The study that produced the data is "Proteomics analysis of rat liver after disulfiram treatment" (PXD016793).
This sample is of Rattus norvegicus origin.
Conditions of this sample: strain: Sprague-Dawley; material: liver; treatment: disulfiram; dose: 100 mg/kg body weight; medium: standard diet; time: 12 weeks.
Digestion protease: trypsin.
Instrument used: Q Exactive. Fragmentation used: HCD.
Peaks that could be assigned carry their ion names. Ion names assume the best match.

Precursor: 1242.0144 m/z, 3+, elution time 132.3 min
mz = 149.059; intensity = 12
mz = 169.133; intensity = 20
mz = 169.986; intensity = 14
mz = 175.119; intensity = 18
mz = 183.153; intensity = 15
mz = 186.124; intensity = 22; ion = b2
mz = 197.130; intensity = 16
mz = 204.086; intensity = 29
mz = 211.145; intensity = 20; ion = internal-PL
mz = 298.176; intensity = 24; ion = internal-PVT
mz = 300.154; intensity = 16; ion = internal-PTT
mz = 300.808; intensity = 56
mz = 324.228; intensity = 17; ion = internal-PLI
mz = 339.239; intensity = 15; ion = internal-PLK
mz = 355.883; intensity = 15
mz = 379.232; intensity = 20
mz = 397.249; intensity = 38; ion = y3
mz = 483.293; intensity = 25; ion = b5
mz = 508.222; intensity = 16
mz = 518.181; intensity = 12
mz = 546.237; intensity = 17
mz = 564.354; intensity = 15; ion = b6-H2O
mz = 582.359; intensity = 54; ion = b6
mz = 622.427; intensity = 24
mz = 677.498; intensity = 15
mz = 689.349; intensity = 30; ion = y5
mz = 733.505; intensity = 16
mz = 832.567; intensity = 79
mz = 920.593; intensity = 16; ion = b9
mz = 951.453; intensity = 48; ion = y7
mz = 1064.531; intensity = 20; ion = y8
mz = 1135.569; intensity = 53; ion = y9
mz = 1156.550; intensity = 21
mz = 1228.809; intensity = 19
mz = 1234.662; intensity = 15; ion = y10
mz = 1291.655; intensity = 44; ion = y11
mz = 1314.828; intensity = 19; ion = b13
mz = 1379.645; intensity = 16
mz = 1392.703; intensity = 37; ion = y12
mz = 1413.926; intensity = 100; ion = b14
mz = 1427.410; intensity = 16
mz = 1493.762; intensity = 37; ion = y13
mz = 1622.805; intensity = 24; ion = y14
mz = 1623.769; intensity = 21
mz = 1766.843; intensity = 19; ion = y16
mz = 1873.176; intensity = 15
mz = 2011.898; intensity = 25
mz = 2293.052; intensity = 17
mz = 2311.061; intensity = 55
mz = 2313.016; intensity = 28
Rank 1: GKPVTVPLKPLIAVPTTSGTGSETTGVAIFDYEHLK, probability 90%
Precursor error: +2.1 ppm; Intensity explained: 53%; Cleavages seen: 17 of 35; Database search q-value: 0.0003; From protein: Hydroxyacid-oxoacid transhydrogenase, mitochondrial (Adhfe1, Q4QQW3); Protein positions: 171-206; Neutral mass: 3723.021 Da; Order not fixed by the main ion series: G1-K2, P3-T5, P7-K9, P10-A13, P15-T20, G21-S22, F30-D31, Y32-E33, H34-K36